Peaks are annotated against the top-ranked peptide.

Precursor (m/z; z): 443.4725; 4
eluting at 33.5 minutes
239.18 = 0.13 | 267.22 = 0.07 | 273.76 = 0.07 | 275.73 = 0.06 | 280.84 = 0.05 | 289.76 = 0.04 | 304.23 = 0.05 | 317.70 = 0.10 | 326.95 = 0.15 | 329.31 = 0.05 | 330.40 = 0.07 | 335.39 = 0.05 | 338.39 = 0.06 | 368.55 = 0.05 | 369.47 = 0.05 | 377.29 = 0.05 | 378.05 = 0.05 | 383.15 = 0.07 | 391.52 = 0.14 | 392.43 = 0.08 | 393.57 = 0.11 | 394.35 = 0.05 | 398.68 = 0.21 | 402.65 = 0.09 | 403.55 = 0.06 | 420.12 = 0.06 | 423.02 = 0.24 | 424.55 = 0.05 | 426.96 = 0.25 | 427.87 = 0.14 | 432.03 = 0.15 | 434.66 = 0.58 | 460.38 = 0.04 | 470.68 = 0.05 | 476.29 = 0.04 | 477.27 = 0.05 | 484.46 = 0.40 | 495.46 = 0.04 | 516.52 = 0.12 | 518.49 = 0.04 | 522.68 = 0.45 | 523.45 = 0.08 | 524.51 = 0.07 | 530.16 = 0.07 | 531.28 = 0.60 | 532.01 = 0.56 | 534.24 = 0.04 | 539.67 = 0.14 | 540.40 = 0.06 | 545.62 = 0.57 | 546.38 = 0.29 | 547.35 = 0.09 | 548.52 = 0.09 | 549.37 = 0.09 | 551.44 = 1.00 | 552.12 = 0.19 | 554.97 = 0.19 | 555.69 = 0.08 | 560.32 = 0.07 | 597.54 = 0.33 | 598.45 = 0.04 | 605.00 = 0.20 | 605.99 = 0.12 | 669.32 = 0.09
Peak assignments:
326.95 b5++
383.15 a3
Call: C[+57.0215]IHQLTTDLQDEVAK
Posterior probability: 0.65

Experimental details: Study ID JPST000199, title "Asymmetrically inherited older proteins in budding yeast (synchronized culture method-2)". The sample derives from Saccharomyces cerevisiae. Sample details: run type: fraction series; material: mother cells; time: one synchronized cell cycle from virgin G1 cells; fraction: 5. The proteins were cleaved with trypsin. Instrument of acquisition: LTQ Orbitrap. Low-resolution MS/MS; allow 0.5 m/z on fragment masses.